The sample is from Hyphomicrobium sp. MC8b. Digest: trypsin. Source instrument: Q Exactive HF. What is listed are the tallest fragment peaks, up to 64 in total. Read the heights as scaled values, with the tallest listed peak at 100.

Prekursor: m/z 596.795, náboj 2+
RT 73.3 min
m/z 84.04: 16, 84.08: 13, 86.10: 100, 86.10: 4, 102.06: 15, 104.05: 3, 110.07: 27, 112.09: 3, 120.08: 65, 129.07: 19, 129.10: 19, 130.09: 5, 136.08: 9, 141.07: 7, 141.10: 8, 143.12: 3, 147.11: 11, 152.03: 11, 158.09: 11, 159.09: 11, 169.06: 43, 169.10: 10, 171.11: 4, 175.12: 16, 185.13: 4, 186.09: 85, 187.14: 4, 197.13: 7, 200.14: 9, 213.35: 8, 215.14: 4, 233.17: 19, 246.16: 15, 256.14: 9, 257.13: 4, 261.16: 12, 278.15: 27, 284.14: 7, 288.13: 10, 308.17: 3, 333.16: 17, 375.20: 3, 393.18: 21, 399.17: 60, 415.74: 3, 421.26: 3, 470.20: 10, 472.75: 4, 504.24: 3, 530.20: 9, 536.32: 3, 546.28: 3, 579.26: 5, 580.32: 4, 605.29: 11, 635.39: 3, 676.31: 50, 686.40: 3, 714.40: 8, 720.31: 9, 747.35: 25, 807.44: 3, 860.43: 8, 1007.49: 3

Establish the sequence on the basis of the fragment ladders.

The 2+ precursor ion, m/z 596.795, has neutral mass 1191.575 Da.

The y series goes from the C-terminus, and its starting value is water plus a proton (19.018):
y1 147.11: +128.09 = K
y2 278.15: +131.04 = M
y3 393.18: +115.03 = D
y4 579.26: +186.08 = W
y5 676.31: +97.05 = P
y6 747.35: +71.04 = A
y7 860.43: +113.08 = L/I
y8 1007.49: +147.06 = F
Step from the final y ion to the whole peptide (MH+): 185.09 = a gap (could be A + N, or G + Q, in either order)

b ions, from the N-terminus, starting at a proton (1.007):
b2 186.09: +185.08 = a gap (could be A + N, or G + Q, in either order)
b3 333.16: +147.07 = F

Result: [185.08]FLAPWDMK, incomplete where a mass is shown. L = Leu or Ile.

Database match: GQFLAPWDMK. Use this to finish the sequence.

185.08 = GQ (calculated 185.080)
Whole peptide: calculated 1191.575 Da, measured 1191.575.

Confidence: 0.99
Annotation:
86.10: imm. L/I
186.09: b2
120.08: imm. F
399.17: internal PWD
676.31: y5
169.06: b2-17
278.15: y2
747.35: y6
393.18: y3
233.17: internal FL-28
129.10: y1-18
333.16: b3
84.04: imm. Q-17
84.08: imm. K-17
261.16: internal FL
147.11: y1
159.09: imm. W
158.09: a2
470.20: internal APWD
169.10: internal AP
256.14: internal PW-28
530.20: internal PWDM
860.43: y7
141.10: internal AP-28
284.14: internal PW
579.26: y4
130.09: y1-17
185.13: internal LA
1007.49: y8
104.05: imm. M